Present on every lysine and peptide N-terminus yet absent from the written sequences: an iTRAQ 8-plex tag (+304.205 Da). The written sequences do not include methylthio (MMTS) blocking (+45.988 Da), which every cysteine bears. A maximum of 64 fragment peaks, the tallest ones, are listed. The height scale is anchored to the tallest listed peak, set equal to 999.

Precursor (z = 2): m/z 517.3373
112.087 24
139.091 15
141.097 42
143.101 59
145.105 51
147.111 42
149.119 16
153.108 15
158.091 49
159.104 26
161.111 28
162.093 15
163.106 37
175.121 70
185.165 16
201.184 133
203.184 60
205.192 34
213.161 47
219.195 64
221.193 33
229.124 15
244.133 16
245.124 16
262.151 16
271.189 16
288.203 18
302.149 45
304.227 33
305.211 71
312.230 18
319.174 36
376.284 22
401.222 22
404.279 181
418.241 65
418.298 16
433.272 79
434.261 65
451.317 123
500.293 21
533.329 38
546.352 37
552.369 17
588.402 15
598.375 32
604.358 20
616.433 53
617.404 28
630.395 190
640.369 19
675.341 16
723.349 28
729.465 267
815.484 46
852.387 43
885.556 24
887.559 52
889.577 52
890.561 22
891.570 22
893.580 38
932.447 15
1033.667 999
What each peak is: 175.121 (y1 +R), 262.151 (y2 +S), 319.174 (y3 +G), 418.241 (y4 +V), 630.395 (y6 +IV), 404.279 (b1 +V), 616.433 (b3 +IV), 158.091 (y1-NH3), 245.124 (y2-NH3), 302.149 (y3-NH3), 376.284 (a1), 1033.667 (parent), 112.087 (Imm-R-NH3), 305.211 (cleaved tag)
Top candidate: VIVVGSR
Conf.: 0.95
Competing matches: none
Mods: only the fixed ones
Error: +0.2 ppm
Backbone bonds with an ion: 5 of 6
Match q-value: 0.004

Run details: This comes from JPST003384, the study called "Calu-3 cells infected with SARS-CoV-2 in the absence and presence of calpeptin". Organism: Homo sapiens. Experimental condition: strain: Calu-3; material: cells. The protease used was trypsin. The measurements were made on TripleTOF 5600.